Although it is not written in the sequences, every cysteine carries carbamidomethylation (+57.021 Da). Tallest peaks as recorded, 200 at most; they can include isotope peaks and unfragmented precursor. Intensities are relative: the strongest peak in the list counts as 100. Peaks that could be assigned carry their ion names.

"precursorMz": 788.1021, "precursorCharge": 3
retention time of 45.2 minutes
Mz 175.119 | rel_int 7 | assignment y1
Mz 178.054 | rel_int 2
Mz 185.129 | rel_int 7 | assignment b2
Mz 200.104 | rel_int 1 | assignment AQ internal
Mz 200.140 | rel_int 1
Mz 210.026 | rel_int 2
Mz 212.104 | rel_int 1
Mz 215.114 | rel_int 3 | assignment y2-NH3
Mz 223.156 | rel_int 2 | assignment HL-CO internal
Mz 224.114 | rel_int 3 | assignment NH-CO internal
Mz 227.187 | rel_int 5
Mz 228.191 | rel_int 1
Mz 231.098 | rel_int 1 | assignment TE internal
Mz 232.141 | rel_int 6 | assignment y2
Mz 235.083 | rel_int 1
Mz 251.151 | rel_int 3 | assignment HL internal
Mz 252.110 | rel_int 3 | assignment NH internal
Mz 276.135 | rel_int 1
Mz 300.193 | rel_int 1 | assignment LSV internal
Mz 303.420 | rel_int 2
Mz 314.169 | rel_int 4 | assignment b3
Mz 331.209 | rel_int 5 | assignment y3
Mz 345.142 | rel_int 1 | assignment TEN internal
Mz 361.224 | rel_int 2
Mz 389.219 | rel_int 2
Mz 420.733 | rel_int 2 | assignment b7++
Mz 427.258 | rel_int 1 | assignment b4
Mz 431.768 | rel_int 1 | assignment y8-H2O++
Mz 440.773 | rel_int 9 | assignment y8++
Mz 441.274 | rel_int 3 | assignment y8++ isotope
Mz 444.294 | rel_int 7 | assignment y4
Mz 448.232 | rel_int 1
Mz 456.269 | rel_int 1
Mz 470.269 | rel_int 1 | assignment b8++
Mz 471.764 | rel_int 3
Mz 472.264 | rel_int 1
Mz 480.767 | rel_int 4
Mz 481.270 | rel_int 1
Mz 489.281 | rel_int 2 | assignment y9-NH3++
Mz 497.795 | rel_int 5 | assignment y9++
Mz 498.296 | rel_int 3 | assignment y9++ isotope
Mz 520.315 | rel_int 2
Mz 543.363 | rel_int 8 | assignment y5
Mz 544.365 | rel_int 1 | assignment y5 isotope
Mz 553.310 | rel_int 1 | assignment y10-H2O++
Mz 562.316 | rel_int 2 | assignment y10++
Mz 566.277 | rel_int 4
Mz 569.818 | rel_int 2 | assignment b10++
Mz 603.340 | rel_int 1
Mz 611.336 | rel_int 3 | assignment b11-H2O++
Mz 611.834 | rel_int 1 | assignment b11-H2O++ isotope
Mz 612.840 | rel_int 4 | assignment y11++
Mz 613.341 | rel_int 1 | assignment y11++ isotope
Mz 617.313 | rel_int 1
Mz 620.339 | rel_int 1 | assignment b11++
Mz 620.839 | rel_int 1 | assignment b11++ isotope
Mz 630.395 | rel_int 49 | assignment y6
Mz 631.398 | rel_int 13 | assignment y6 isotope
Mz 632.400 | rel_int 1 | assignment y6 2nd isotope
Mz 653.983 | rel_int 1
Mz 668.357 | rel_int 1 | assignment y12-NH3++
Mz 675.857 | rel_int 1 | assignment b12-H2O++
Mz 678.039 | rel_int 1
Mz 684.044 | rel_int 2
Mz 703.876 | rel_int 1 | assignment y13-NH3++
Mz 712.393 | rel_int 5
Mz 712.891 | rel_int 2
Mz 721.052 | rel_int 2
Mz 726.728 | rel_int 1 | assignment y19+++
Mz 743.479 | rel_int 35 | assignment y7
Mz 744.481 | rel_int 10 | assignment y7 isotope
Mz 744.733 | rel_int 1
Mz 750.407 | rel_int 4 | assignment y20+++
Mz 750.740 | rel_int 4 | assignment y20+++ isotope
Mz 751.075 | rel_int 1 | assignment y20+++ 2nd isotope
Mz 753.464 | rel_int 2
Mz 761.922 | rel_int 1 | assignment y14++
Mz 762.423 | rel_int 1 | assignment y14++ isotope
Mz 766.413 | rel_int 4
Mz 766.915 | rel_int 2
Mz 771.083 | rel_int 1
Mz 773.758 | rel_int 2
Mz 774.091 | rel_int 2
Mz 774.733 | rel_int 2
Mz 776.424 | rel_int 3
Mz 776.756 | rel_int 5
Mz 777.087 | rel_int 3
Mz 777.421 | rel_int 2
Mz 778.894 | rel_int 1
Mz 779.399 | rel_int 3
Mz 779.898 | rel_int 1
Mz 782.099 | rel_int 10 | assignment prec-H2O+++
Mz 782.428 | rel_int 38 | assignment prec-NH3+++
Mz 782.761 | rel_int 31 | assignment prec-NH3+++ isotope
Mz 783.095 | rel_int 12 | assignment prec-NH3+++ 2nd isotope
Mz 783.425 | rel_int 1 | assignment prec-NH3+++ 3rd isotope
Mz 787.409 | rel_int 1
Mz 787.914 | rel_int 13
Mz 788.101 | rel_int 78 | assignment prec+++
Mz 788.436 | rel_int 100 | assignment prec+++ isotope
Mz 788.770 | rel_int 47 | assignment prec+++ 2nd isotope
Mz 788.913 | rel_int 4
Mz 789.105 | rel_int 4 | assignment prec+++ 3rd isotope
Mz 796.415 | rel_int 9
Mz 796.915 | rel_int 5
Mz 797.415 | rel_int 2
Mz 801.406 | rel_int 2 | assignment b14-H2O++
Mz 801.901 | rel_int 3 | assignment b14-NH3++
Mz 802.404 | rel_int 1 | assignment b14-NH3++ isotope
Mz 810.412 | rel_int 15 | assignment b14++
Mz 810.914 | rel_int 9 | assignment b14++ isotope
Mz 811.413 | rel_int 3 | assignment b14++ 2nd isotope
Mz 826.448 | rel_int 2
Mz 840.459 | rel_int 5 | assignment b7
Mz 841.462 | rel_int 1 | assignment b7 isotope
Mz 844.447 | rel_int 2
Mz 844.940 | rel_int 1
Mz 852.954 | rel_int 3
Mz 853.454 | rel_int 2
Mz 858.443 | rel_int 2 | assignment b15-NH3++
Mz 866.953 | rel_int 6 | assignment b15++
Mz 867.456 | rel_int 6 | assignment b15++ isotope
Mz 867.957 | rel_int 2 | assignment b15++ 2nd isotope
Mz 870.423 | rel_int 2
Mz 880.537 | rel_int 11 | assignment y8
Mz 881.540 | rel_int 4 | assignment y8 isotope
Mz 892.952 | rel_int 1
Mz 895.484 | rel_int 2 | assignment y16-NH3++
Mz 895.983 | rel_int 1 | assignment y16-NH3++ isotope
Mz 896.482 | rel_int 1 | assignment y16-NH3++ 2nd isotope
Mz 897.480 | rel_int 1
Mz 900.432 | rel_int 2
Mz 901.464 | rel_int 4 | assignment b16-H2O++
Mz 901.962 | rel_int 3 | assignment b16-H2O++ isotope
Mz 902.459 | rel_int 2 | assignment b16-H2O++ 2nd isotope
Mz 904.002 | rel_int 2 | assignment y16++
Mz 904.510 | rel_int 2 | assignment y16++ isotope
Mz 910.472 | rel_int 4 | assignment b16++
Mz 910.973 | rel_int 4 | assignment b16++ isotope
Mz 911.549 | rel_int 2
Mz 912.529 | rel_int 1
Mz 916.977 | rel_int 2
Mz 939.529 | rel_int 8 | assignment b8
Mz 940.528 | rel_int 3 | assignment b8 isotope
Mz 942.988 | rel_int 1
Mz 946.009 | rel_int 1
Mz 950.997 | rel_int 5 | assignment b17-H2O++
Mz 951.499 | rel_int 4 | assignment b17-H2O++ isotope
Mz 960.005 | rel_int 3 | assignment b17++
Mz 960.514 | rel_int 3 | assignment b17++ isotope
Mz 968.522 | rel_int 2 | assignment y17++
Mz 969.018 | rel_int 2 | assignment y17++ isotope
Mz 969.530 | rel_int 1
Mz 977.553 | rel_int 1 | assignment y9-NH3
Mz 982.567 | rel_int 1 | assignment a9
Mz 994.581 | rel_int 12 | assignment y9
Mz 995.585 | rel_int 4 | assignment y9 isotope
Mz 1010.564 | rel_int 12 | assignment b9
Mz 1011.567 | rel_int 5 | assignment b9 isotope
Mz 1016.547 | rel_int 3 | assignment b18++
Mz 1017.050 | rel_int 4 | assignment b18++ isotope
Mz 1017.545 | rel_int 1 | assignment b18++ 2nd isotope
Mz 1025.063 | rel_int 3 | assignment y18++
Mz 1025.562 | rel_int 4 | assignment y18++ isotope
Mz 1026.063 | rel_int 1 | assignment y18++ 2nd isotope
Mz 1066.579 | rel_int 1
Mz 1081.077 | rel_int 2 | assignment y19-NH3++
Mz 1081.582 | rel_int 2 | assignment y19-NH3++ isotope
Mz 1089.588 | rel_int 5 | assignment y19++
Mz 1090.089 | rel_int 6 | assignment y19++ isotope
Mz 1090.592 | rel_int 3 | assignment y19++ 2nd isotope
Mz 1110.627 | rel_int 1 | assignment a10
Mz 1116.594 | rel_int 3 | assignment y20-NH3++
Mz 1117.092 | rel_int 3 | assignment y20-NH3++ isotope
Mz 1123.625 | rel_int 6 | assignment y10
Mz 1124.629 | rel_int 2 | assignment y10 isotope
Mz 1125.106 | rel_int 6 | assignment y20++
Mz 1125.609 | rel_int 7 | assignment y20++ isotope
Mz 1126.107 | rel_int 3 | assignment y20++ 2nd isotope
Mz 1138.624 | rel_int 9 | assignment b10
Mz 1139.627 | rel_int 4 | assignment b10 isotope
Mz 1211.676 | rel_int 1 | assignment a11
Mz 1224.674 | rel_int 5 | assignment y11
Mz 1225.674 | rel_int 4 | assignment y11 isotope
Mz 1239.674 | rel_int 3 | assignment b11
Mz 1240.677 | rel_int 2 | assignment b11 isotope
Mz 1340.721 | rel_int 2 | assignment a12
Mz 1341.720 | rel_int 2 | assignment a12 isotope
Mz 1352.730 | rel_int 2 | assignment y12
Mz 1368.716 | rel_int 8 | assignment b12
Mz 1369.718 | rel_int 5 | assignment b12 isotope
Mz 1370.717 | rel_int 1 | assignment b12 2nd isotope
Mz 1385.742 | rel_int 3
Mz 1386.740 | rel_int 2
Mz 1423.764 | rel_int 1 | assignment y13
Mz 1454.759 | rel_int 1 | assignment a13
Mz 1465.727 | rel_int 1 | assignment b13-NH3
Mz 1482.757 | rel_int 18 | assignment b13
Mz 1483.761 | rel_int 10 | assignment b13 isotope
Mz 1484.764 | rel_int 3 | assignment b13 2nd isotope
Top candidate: IAELERQVAQTENHLSVLVGR - 99%
Modified residues: none
Precursor error: +3.4 ppm
Explained intensity: 85%
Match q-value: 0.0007
Protein match: Outer membrane protein OprM (oprM, A0A0S4KS28)
Protein positions: 227-247

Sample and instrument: The specimen is from Candidatus Nitrospira inopinata. Cleaved with trypsin. Peptides were fragmented with HCD and the spectra were recorded on Q Exactive HF.